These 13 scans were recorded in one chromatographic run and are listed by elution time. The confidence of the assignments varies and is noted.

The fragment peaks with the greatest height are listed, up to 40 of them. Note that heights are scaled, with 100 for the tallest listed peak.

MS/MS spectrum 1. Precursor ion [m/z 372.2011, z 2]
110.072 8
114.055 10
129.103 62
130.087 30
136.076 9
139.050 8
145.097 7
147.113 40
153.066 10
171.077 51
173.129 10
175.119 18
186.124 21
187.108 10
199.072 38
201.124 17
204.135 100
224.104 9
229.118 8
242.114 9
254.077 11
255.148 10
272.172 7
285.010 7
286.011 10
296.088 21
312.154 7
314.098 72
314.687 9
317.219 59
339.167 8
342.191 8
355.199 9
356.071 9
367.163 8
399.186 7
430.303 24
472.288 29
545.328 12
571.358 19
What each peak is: 147.113: y1 | 204.135: y2 | 317.219: y3 | 430.303: y4 | 545.328: y5 | 199.072: b2 | 314.098: b3 | 129.103: y1-H2O | 130.087: y1-NH3 | 186.124: y2-H2O | 187.108: y2-NH3 | 296.088: b3-H2O | 114.055: a1 | 171.077: a2 | 201.124: internal-DI-CO | 229.118: internal-DI
Peptide: (+26.02)-DGDILGK, probability 0.85; or something unlisted, probability 0.15
Bonds covered: 5 of 6
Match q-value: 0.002

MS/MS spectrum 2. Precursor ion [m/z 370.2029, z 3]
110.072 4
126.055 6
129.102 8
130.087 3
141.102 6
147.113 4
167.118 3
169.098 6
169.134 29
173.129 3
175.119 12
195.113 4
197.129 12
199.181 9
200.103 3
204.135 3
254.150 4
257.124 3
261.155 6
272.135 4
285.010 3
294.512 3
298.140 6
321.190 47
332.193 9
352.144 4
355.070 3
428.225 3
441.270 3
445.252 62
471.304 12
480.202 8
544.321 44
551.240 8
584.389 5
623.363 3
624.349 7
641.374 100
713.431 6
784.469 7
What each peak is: 147.113: y1 | 204.135: y2 | 261.155: y3 | 332.193: y4 | 352.144: b3 | 480.202: b5 | 551.240: b6 | 129.102: y1-H2O | 130.087: y1-NH3 | 110.072: immonium H
Peptide: (+26.02)-MGHAGAIIAGGK, probability 0.40; or something unlisted, probability 0.60

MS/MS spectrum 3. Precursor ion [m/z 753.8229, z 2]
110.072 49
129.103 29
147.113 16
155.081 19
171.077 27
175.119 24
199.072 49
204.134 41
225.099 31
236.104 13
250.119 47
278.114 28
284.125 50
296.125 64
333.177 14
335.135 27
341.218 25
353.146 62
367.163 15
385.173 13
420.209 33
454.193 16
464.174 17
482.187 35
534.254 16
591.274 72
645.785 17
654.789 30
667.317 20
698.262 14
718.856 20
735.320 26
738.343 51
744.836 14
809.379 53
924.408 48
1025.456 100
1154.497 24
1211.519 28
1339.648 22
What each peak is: 147.113: y1 | 204.134: y2 | 333.177: y3 | 420.209: y4 | 534.254: y5 | 591.274: y6 | 738.343: y7 | 809.379: y8 | 924.408: y9 | 1025.456: y10 | 1154.497: y11 | 1211.519: y12 | 654.789: y13++ | 199.072: b2 | 296.125: b3 | 353.146: b4 | 482.187: b5 | 698.262: b7 | 129.103: y1-H2O | 454.193: y9-NH3++ | 645.785: y13-H2O++ | 278.114: b3-H2O | 335.135: b4-H2O | 464.174: b5-H2O | 171.077: a2 | 155.081: internal-GP | 284.125: internal-PGE | 385.173: internal-PGET
Peptide: (+26.02)-DGPGETDAFGNSEGK, probability 0.85; or something unlisted, probability 0.15
Bonds covered: 13 of 14
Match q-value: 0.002

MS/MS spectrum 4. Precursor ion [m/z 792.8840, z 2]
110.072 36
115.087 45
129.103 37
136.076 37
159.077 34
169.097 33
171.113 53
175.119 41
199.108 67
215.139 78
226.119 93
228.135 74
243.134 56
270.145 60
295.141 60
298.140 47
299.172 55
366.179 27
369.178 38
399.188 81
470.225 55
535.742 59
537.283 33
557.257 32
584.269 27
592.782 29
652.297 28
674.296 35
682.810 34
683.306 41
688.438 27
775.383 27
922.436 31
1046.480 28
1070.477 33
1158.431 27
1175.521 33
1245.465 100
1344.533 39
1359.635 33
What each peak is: 199.108: b2 | 270.145: b3 | 399.188: b4 | 470.225: b5 | 557.257: b6 | 1070.477: b12 | 171.113: a2 | 298.140: internal-PAE | 366.179: internal-QT(-18.01)GP | 369.178: internal-PAEA
Peptide: TPAEASSTGQT(-18.01)GPQSAL, probability 0.15; or TPAEASST(-18.01)GQTGPQSAL, probability 0.15; or TPAEASS(-18.01)TGQTGPQSAL, probability 0.10; or something unlisted, probability 0.60
The site of the modification is ambiguous.

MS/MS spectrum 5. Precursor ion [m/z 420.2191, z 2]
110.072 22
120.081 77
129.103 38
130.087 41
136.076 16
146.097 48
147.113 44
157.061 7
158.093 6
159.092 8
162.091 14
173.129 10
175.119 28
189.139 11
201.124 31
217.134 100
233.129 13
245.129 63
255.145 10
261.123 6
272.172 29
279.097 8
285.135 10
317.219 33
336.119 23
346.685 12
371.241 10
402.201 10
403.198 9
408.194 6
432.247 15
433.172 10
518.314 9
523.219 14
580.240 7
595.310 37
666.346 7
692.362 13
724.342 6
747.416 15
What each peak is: 147.113: y1 | 317.219: y3 | 432.247: y4 | 595.310: y5 | 666.346: y6 | 245.129: b2 | 408.194: b3 | 523.219: b4 | 580.240: b5 | 129.103: y1-H2O | 130.087: y1-NH3 | 146.097: a1 | 217.134: a2 | 279.097: internal-YD | 336.119: internal-YDG | 120.081: immonium F | 136.076: immonium Y
Peptide: (+26.02)-FAYDGLK, probability 0.75; or something unlisted, probability 0.25

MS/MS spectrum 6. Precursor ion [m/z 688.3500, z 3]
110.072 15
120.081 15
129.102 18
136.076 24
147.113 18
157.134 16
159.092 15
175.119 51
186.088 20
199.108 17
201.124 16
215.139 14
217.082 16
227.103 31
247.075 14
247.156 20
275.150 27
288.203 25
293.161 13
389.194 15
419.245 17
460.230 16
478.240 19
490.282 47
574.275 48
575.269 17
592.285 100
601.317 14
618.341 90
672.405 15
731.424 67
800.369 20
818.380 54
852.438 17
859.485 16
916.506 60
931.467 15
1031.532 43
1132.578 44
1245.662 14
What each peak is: 175.119: y1 | 288.203: y2 | 419.245: y3 | 490.282: y4 | 618.341: y5 | 731.424: y6 | 859.485: y7 | 916.506: y8 | 1031.532: y9 | 1132.578: y10 | 1245.662: y11 | 293.161: b2 | 478.240: b4 | 592.285: b5 | 818.380: b7 | 931.467: b8 | 574.275: b10++ | 601.317: y5-NH3 | 275.150: b2-H2O | 389.194: b3-H2O | 460.230: b4-H2O | 800.369: b7-H2O | 186.088: internal-NA | 199.108: internal-PE-CO | 215.139: internal-LT | 217.082: internal-TD | 227.103: internal-PE | 110.072: immonium H
Peptide: (+42.01)-IHNANPELTDGQIQAMLR, probability 0.85; or something unlisted, probability 0.15
Bonds covered: 14 of 17
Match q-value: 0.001

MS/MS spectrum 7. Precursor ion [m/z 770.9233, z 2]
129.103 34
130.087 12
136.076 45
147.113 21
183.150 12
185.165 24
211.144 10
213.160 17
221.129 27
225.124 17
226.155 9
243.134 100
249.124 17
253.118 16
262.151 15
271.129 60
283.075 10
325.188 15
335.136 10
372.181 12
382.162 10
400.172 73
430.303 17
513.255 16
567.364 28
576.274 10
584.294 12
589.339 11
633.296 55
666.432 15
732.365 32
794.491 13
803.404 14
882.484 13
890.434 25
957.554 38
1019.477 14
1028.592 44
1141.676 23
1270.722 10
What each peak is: 147.113: y1 | 430.303: y4 | 567.364: y5 | 666.432: y6 | 794.491: y7 | 957.554: y8 | 1028.592: y9 | 1141.676: y10 | 1270.722: y11 | 271.129: b2 | 400.172: b3 | 513.255: b4 | 584.294: b5 | 129.103: y1-H2O | 130.087: y1-NH3 | 253.118: b2-H2O | 382.162: b3-H2O | 576.274: b10-NH3++ | 243.134: a2 | 372.181: a3 | 136.076: immonium Y
Peptide: (+42.01)-DLELAYQVHGLLK, probability 0.65; or something unlisted, probability 0.35

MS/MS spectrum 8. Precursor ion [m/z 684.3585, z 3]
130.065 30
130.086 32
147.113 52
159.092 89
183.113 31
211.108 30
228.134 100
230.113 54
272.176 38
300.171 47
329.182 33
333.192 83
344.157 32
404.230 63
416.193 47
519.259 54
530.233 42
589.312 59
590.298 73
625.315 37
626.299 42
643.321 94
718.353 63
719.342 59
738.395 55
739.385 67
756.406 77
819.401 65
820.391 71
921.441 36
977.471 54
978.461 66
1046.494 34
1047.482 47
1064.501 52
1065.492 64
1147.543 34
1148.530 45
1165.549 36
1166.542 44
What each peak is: -
Peptide: unknown

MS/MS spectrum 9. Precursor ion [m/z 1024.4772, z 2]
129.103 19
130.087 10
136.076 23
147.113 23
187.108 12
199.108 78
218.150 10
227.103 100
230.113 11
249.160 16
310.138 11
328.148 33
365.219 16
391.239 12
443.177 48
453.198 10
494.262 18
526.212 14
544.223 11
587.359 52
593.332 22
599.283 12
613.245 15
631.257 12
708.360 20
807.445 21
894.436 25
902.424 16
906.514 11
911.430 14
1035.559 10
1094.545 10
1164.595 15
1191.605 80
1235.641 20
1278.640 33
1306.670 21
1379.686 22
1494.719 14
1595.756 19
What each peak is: 147.113: y1 | 218.150: y2 | 365.219: y3 | 494.262: y4 | 593.332: y5 | 708.360: y6 | 894.436: y7 | 1094.545: y9 | 1191.605: y10 | 1278.640: y11 | 1379.686: y12 | 1494.719: y13 | 1595.756: y14 | 911.430: y16++ | 227.103: b2 | 453.198: b4 | 129.103: y1-H2O | 130.087: y1-NH3 | 902.424: y16-H2O++ | 199.108: a2 | 310.138: internal-PET-H2O | 328.148: internal-PET | 443.177: internal-PETD | 544.223: internal-PETDT | 599.283: internal-PSLWD | 631.257: internal-PETDTS
Peptide: (+26.02)-EAPETDTSPSLWDVEFAK, probability 0.85; or something unlisted, probability 0.15
Bonds covered: 14 of 17
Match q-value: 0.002

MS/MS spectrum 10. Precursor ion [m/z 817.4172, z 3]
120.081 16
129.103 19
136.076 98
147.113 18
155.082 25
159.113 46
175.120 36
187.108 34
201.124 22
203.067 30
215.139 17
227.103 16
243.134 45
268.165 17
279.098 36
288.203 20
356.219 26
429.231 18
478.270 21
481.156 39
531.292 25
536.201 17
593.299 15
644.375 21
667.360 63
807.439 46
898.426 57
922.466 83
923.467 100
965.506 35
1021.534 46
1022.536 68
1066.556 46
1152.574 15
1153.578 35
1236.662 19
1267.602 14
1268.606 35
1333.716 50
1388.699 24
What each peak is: 147.113: y1 | 478.270: y4 | 593.299: y5 | 898.426: y15++ | 187.108: b2 | 429.231: b4 | 1152.574: b20++ | 129.103: y1-H2O | 159.113: a2 | 356.219: internal-LEL | 136.076: immonium Y
Peptide: SVLELIPELNEKEEAYN(+0.98)SLMK, probability 0.85; or something unlisted, probability 0.15
Bonds covered: 6 of 20
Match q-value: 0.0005

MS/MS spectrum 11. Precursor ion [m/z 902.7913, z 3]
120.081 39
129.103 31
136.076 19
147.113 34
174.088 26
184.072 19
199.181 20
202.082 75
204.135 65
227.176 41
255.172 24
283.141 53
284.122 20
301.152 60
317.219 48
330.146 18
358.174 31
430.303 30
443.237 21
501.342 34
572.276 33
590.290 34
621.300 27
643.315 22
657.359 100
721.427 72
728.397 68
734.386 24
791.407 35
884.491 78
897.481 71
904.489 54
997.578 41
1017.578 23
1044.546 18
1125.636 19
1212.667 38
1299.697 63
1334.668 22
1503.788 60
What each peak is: 147.113: y1 | 657.359: y6 | 728.397: y7 | 621.300: b5 | 734.386: b6 | 791.407: b7 | 904.489: b8 | 1017.578: b9 | 1334.668: b12 | 129.103: y1-H2O
Peptide: (+42.01)-HNVEVLGILSDDVETDTVAPGENLK, probability 0.25; or something unlisted, probability 0.75

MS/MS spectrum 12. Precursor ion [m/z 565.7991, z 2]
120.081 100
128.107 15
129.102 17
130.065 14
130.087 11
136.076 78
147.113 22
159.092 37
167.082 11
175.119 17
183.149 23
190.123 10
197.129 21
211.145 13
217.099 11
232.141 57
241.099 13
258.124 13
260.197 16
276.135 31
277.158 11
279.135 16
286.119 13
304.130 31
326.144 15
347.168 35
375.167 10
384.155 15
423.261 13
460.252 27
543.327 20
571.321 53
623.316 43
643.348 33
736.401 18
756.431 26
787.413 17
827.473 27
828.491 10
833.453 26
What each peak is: 147.113: y1 | 260.197: y2 | 423.261: y3 | 643.348: y5 | 756.431: y6 | 827.473: y7 | 304.130: b2 | 375.167: b3 | 129.102: y1-H2O | 130.087: y1-NH3 | 286.119: b2-H2O | 276.135: a2 | 347.168: a3 | 384.155: internal-GYY | 120.081: immonium F | 136.076: immonium Y
Peptide: (+42.01)-NFAIGYYLK, probability 0.85; or something unlisted, probability 0.15
Bonds covered: 6 of 8
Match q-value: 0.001

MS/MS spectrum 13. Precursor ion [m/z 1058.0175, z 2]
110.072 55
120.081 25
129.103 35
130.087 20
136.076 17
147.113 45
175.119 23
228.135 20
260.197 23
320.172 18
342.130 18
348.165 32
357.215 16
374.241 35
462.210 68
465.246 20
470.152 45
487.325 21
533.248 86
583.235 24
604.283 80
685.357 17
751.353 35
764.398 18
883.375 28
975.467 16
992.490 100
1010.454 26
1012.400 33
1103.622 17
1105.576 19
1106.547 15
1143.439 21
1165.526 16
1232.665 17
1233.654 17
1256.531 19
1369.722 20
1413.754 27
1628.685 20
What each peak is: 147.113: y1 | 465.246: y4 | 764.398: y7 | 992.490: y9 | 1105.576: y10 | 348.165: b3 | 462.210: b4 | 533.248: b5 | 604.283: b6 | 751.353: b7 | 1010.454: b9 | 129.103: y1-H2O | 130.087: y1-NH3 | 975.467: y9-NH3 | 320.172: a3 | 110.072: immonium H | 120.081: immonium F
Peptide: LN(-17.03)HNAAFMQIPMGLEGNFK, probability 0.45; or LNHN(-17.03)AAFMQIPMGLEGNFK, probability 0.25; or something unlisted, probability 0.30
The site of the modification is ambiguous.

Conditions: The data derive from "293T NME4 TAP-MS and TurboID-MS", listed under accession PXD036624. This sample is of Homo sapiens origin. HEK293T cells stably expressing NME4 fused to an SFB triple tag or to TurboID were used. Interacting proteins were identified by tandem affinity purification-MS or by proximity biotinylation-MS, with two runs each. The sample: strain: HEK293T; material: cells; treatment: bait: NME4. The enzyme used for digestion was trypsin. Acquisition details: instrument Q Exactive HF, fragmentation HCD.